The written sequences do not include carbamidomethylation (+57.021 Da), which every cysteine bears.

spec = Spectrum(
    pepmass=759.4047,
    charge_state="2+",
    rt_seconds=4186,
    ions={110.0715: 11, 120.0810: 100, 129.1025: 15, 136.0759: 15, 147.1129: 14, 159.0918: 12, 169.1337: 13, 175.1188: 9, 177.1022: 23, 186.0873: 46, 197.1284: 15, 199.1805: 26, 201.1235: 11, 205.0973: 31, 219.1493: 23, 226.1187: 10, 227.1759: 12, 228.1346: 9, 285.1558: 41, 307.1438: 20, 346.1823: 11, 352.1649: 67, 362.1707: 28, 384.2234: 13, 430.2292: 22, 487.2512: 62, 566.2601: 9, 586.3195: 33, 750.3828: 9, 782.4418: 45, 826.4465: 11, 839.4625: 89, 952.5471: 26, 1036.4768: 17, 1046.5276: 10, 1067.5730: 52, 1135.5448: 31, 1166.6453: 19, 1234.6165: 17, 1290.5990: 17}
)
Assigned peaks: 120.0810: immonium F | 129.1025: y1-H2O | 147.1129: y1 | 169.1337: internal PV-CO | 177.1022: a2 | 197.1284: internal PV | 205.0973: b2 | 226.1187: internal GPA | 352.1649: b3 | 362.1707: internal FVD | 430.2292: y4 | 487.2512: y5 | 566.2601: b5 | 586.3195: y6 | 782.4418: y8 | 839.4625: y9 | 952.5471: y10 | 1067.5730: y11 | 1166.6453: y12
Hits:
1. GFFVDIGPVVGPADK - 0.99
PTMs: none
Elemental formula: C72H108N16O20
Calculated monoisotopic mass: 1516.7926 Da
Share of listed intensity explained: 64%
Bonds covered: 10 of 14
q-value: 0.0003
Protein: 1-acylglycerol-3-phosphate O-acyltransferase ABHD5 (PSYICH_LOCUS6118, A0A9P0CSK3)
Location: 66-80
Neutral mass: 1516.795 Da
Order not shown by the fragments: G1-F2, P8-V9, P12-D14

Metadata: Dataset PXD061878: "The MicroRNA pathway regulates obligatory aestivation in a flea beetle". The biological material was derived from Psylliodes chrysocephalus. Sample conditions: material: whole body, adult females (pool of 4). enzyme=trypsin. Instrument = Q Exactive; fragmentation = HCD.